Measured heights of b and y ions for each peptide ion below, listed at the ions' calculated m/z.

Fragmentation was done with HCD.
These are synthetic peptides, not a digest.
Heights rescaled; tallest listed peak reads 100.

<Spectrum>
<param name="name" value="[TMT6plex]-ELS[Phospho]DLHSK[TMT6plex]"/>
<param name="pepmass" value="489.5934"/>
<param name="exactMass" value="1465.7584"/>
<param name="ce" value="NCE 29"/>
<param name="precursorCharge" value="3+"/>
<mzs>300.687 357.229 359.213 376.276 414.742 463.308 472.297 502.736 600.367 754.322 867.406</mzs>
<intensities>54 90 3 21 3 100 2 3 8 7 3</intensities>
<label>"y3++" "y4++" "b1+" "y1+" "y5++" "y2+" "b2+" "b6++" "y3+" "b4+" "b5+"</label>
</Spectrum>

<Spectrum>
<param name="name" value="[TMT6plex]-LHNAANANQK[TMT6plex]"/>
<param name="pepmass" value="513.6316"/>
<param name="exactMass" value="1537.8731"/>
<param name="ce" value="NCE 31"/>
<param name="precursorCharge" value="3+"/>
<mzs>240.660 297.682 333.200 368.719 376.276 425.740 461.259 480.313 504.334 618.377 665.393 689.414 736.430 803.457 850.473</mzs>
<intensities>4 56 100 33 35 48 26 15 27 43 6 14 7 17 5</intensities>
<label>"b2++" "b3++" "b4++" "b5++" "y1+" "b6++" "b7++" "b2+" "y2+" "y3+" "b4+" "y4+" "b5+" "y5+" "b6+"</label>
</Spectrum>

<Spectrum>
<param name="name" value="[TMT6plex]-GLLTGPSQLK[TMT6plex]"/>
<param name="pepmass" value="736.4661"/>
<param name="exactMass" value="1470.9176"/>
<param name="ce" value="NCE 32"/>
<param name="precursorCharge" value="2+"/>
<mzs>287.192 376.276 400.276 429.766 480.290 489.360 513.360 614.407 617.418 671.429 704.450 768.482 801.503 855.514 858.525 959.572 983.572 1072.656 1096.656 1185.740</mzs>
<intensities>28 70 83 3 2 34 86 72 12 45 7 2 53 11 100 88 32 40 30 12</intensities>
<label>"b1+" "y1+" "b2+" "y6++" "y7++" "y2+" "b3+" "b4+" "y3+" "b5+" "y4+" "b6+" "y5+" "b7+" "y6+" "y7+" "b8+" "y8+" "b9+" "y9+"</label>
</Spectrum>

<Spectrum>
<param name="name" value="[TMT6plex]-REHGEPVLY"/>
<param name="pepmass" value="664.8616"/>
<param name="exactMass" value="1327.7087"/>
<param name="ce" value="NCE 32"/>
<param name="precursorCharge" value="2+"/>
<mzs>182.081 295.165 355.201 386.271 419.722 468.248 491.286 515.314 517.783 574.325 652.373 709.394 814.409 838.437 935.490 1034.558 1147.642</mzs>
<intensities>5 10 7 3 45 77 6 4 100 50 4 4 2 28 1 14 3</intensities>
<label>"y1+" "y2+" "b4++" "b1+" "b5++" "b6++" "y4+" "b2+" "b7++" "b8++" "b3+" "b4+" "y7+" "b5+" "b6+" "b7+" "b8+"</label>
</Spectrum>

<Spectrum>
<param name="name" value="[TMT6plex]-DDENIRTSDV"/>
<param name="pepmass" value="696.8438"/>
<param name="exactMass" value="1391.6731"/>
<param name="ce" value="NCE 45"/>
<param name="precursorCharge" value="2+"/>
<mzs>118.086 233.113 320.145 345.197 460.224 486.751 537.275 577.294 580.791 589.267 638.304 690.378 703.310 804.421 816.394 933.464 1048.491</mzs>
<intensities>5 14 3 30 77 12 3 4 6 49 21 7 100 6 34 16 12</intensities>
<label>"y1+" "y2+" "y3+" "b1+" "b2+" "b6++" "b7++" "y5+" "b8++" "b3+" "b9++" "y6+" "b4+" "y7+" "b5+" "y8+" "y9+"</label>
</Spectrum>

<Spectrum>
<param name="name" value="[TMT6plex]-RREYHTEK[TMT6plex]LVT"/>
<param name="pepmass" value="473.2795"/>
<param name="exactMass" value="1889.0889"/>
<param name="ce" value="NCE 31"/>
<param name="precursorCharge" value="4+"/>
<mzs>110.071 120.066 219.134 271.690 324.517 358.200 401.214 486.272 520.300 557.995 591.018 601.317 689.476 818.518</mzs>
<intensities>1 13 5 5 2 2 25 12 50 100 38 3 4 1</intensities>
<label>"immonium H" "y1+" "y2+" "b2++" "b5+++" "b6+++" "b7+++" "b5++" "b8+++" "b9+++" "b10+++" "b7++" "y4+" "y5+"</label>
</Spectrum>

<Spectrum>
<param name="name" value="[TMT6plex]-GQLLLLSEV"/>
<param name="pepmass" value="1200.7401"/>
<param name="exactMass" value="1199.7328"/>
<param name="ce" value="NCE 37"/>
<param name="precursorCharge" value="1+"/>
<mzs>287.192 415.250 528.334 641.418 754.502 867.586 954.619 1083.661</mzs>
<intensities>13 66 86 100 51 14 5 2</intensities>
<label>"b1+" "b2+" "b3+" "b4+" "b5+" "b6+" "b7+" "b8+"</label>
</Spectrum>

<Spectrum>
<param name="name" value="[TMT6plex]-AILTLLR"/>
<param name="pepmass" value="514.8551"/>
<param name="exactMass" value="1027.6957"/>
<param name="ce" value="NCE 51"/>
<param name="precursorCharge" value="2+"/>
<mzs>175.119 288.203 301.207 401.287 414.291 502.335 527.375 615.419 628.423 728.503 741.507</mzs>
<intensities>89 10 87 6 100 5 75 5 30 2 1</intensities>
<label>"y1+" "y2+" "b1+" "y3+" "b2+" "y4+" "b3+" "y5+" "b4+" "y6+" "b5+"</label>
</Spectrum>

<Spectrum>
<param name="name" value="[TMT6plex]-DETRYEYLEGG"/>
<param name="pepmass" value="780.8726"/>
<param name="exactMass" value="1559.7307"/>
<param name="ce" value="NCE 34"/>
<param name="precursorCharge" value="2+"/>
<mzs>133.061 262.103 345.197 375.187 447.730 474.240 512.251 575.287 593.783 650.325 714.846 731.389 743.357 1023.494 1087.505 1186.558 1216.548 1299.642</mzs>
<intensities>13 10 65 4 5 45 84 9 64 49 100 6 23 11 32 10 29 5</intensities>
<label>"y2+" "y3+" "b1+" "y4+" "b5++" "b2+" "b6++" "b3+" "b7++" "b8++" "b9++" "b4+" "b10++" "b6+" "y9+" "b7+" "y10+" "b8+"</label>
</Spectrum>

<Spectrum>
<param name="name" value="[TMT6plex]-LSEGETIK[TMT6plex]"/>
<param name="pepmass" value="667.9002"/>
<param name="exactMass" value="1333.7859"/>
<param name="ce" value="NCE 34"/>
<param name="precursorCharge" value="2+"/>
<mzs>343.254 376.276 430.286 489.360 559.329 590.407 616.350 719.450 745.393 776.472 846.441 905.514 959.525 992.546</mzs>
<intensities>76 100 30 25 44 35 5 9 37 46 28 24 21 68</intensities>
<label>"b1+" "y1+" "b2+" "y2+" "b3+" "y3+" "b4+" "y4+" "b5+" "y5+" "b6+" "y6+" "b7+" "y7+"</label>
</Spectrum>

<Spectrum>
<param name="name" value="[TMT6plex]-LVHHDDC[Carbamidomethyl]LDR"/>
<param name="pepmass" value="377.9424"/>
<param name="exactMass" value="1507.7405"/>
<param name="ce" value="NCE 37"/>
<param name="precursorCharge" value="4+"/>
<mzs>175.119 239.485 277.827 290.146 316.170 343.254 358.724 403.230 416.237 442.323 473.751 553.766 563.261 579.382 678.288 716.440 793.315</mzs>
<intensities>83 2 5 100 11 57 16 29 49 74 42 2 6 89 1 1 1</intensities>
<label>"y1+" "b4+++" "b5+++" "y2+" "b6+++" "b1+" "b4++" "y3+" "b5++" "b2+" "b6++" "b7++" "y4+" "b3+" "y5+" "b4+" "y6+"</label>
</Spectrum>

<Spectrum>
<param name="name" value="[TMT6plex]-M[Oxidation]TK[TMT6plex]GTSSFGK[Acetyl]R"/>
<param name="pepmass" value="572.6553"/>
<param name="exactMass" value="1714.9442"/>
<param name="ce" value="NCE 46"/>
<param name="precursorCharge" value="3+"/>
<mzs>175.119 345.224 377.206 402.246 549.314 619.856 636.346 670.380 723.378 824.426 881.448 1167.644</mzs>
<intensities>100 5 3 12 13 94 15 24 21 5 20 8</intensities>
<label>"y1+" "y2+" "b1+" "y3+" "y4+" "y9++" "y5+" "y10++" "y6+" "y7+" "y8+" "b7+"</label>
</Spectrum>

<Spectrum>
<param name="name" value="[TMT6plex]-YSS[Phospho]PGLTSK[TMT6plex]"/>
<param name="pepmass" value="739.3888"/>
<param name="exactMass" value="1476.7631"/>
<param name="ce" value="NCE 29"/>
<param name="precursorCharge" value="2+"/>
<mzs>376.276 393.234 463.308 480.266 564.355 647.264 677.440 734.461 801.338 831.514 914.422 998.512 1085.544</mzs>
<intensities>11 22 12 9 15 6 6 3 3 100 4 1 2</intensities>
<label>"y1+" "b1+" "y2+" "b2+" "y3+" "b3+" "y4+" "y5+" "b5+" "y6+" "b6+" "y7+" "y8+"</label>
</Spectrum>

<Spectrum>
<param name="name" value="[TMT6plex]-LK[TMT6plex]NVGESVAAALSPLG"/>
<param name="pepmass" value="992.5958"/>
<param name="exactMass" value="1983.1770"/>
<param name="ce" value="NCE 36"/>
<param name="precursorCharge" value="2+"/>
<mzs>189.123 286.176 343.254 373.208 643.398 678.916 700.512 714.435 749.953 806.495 814.555 850.011 913.624 970.645 1099.688 1186.720 1285.788 1356.825 1427.862 1498.899 1611.983 1699.015</mzs>
<intensities>6 37 2 10 43 91 2 100 61 6 4 3 4 2 4 5 4 6 6 6 3 2</intensities>
<label>"y2+" "y3+" "b1+" "y4+" "b8++" "b9++" "b2+" "b10++" "b11++" "b12++" "b3+" "b13++" "b4+" "b5+" "b6+" "b7+" "b8+" "b9+" "b10+" "b11+" "b12+" "b13+"</label>
</Spectrum>